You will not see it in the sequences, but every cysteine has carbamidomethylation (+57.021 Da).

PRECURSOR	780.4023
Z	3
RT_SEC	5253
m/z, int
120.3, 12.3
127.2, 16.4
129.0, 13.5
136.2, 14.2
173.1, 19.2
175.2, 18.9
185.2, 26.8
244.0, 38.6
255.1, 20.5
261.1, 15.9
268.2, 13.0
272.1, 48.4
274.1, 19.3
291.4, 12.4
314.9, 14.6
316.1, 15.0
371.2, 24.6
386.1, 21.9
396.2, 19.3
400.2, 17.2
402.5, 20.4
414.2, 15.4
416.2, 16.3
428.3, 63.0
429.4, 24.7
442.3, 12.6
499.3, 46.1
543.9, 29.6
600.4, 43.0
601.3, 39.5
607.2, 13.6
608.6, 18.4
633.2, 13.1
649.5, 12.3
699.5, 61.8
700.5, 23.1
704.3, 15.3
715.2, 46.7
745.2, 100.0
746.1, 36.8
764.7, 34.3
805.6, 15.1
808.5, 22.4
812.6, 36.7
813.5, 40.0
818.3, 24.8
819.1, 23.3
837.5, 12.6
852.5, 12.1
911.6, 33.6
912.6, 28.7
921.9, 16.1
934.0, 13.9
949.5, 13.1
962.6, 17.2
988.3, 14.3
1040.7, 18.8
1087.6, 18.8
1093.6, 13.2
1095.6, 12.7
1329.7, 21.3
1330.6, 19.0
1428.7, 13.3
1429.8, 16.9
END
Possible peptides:
  YSGASDYSAIAGADVVIVTAGVPR (confidence 90%)
Mods: none
Species: Methylorubrum extorquens
Fragment annotation: y1 175.2, y2 272.1, y3 371.2, b8²⁺ 416.2, y4 428.3, y4 13C 429.4, y5 499.3, b11²⁺ 543.9, y6 600.4, y7 699.5, y7 13C 700.5, b15²⁺ 715.2, b16²⁺ 764.7, y8 812.6, y9 911.6, b14 1329.7, b14 13C 1330.6, b15 1428.7

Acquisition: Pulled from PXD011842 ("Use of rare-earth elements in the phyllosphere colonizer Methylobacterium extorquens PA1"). Biological source: Methylorubrum extorquens PA1. Sample conditions: strain: PA1; material: bacterial cells. Enzyme used for proteolysis: trypsin. Acquisition: HCD on Orbitrap Fusion. MS2 resolution: low (0.5 m/z tolerance).